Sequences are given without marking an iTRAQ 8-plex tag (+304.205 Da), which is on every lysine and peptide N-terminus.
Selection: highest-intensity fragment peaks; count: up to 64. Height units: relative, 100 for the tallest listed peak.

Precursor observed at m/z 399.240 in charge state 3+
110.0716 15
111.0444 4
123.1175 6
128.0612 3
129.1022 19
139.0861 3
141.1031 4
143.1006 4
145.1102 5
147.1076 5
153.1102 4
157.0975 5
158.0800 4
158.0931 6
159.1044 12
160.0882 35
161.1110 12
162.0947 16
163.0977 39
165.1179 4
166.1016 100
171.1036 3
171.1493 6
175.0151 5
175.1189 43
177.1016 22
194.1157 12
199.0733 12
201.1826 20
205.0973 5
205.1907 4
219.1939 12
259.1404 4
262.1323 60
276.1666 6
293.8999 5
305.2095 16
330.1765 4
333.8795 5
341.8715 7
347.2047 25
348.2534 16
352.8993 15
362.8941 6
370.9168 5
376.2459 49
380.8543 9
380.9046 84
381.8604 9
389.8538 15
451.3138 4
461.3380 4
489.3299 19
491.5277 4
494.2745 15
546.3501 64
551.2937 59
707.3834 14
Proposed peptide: ALGVGFATR
P(correct): 98%
Lower-ranked matches: nothing close
PTMs: only the fixed ones
Molecular formula: C47[13C]7H90N15[15N]O14
Matched intensity: 34%
Neutral mass: 1194.698 Da
Fragment annotation:
m/z 158.0931: y1-NH3
m/z 175.1189: y1
m/z 259.1404: y2-NH3
m/z 276.1666: y2
m/z 330.1765: y3-NH3
m/z 347.2047: y3
m/z 348.2534: a1
m/z 376.2459: b1
m/z 461.3380: a2
m/z 489.3299: b2
m/z 494.2745: y4
m/z 546.3501: b3
m/z 551.2937: y5
m/z 707.3834: y7

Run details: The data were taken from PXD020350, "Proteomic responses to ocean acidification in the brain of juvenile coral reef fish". The sample was prepared from Acanthochromis polyacanthus. Sample details: material: whole brain; time: juvenile, 5 weeks old; extract: protein, tryptic peptides, SCX fractionated; mixed channels: control and elevated CO2 (short-term, long-term, inter-generational) for sensitive and tolerant parental phenotypes. Protease for the digest: trypsin. The instrument used was Q Exactive HF.